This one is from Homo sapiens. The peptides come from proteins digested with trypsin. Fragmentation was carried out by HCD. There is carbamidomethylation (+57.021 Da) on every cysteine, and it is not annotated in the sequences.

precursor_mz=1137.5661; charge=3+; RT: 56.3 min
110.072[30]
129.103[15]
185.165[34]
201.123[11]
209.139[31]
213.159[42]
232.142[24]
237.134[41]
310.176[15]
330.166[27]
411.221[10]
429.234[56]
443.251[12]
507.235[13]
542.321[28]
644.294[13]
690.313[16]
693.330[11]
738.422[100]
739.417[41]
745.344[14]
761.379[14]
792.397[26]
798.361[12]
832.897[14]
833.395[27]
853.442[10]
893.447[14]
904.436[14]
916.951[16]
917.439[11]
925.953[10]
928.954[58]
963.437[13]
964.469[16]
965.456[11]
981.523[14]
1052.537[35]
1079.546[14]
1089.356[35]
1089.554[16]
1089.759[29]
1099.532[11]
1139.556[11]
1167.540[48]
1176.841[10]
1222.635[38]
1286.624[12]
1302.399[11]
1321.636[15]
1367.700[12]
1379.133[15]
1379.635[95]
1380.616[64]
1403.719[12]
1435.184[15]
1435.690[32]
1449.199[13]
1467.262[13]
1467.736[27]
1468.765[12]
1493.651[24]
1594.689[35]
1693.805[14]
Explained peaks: 110.072 immonium H, 185.165 a2, 213.159 b2, 330.166 internal-LTD, 411.221 b4-H2O, 429.234 b4, 443.251 internal-LTDI, 507.235 y4, 542.321 b5, 644.294 y5, 690.313 y12 2+, 745.344 y6, 963.437 y8, 1167.540 y10, 1321.636 y23 2+, 1379.635 y12, 1435.184 y25 2+, 1435.690 y25 2+ M+1, 1493.651 y13, 1594.689 y14, 1693.805 y15
Candidate sequences:
  VLTDILNAM[Oxidation]DIFIELVTNPDGFAFTHSMNR: 0.90
Mods: oxidation on M9
Chemical formula: C152H236N38O47S2
Calculated mass: 3409.6686 Da
Precursor mass error: +2.3 ppm
Neutral mass: 3409.676 Da
Order not fixed by the main ion series: V1-L2, T3-D4, L6-N7, A8-L15, P19-D20, G21-F22, A23-F24, S27-R30